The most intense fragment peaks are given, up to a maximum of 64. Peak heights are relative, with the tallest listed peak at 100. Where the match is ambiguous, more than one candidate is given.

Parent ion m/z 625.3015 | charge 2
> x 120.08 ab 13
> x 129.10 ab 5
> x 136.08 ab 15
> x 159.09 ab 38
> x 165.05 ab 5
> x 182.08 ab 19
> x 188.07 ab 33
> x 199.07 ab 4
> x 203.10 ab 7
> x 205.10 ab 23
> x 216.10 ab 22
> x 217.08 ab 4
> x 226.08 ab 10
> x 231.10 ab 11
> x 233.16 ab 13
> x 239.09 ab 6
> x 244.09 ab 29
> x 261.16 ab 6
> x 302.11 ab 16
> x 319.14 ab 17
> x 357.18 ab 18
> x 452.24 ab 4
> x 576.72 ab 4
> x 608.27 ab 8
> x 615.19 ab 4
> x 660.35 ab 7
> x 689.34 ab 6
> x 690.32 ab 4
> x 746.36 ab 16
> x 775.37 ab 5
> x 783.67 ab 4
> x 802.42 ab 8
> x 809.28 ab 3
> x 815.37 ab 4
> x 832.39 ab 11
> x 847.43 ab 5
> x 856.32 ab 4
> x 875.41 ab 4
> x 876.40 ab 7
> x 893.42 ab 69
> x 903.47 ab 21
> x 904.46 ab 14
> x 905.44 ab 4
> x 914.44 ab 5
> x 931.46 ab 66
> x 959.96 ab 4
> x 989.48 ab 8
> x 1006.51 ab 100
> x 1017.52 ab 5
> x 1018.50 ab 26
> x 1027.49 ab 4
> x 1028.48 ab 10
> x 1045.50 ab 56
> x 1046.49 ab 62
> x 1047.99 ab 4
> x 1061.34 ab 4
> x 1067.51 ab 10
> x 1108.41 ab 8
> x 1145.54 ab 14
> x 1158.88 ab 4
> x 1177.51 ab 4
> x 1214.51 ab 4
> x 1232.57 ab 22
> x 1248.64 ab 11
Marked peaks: 205.10 -> y1 +W, 319.14 -> y2 +N, 746.36 -> y6, 893.42 -> y7 +F, 1006.51 -> y8 +L, 244.09 -> b2 +NE, 357.18 -> b3 +L, 660.35 -> b5 +FR, 775.37 -> b6 +D, 832.39 -> b7 +G, 931.46 -> b8 +V, 1045.50 -> b9 +N, 302.11 -> y2-NH3, 875.41 -> y7-H2O, 876.40 -> y7-NH3, 989.48 -> y8-NH3, 226.08 -> b2-H2O, 815.37 -> b7-NH3, 914.44 -> b8-NH3, 1027.49 -> b9-H2O, 1028.48 -> b9-NH3, 216.10 -> a2, 903.47 -> a8, 233.16 -> int LF-CO, 261.16 -> int LF, 120.08 -> immonium F, 159.09 -> immonium W
Best hit: NELFRDGVNW
Confidence in the match: 99%
Close rivals: n/a
Mods: none
Molecular formula: C56H80N16O17
Calculated monoisotopic mass: 1248.5887 Da
Error: -0.2 ppm
Matched intensity: 62%
Cleavages seen: 8 of 9
Protein match: Bcl-2-like protein 1 (BCL2L1, Q07817)
Protein's organism: Homo sapiens

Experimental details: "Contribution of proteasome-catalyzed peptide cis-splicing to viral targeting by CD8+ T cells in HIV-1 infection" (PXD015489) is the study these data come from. Sample from Homo sapiens. Recorded for this sample: strain: C8166; material: T cell line cells; treatment: HIV-1 IIIB infection; extract: HLA class I-bound peptides (W6/32 immunoprecipitation). Protease: none. Data were collected on Orbitrap Fusion Lumos.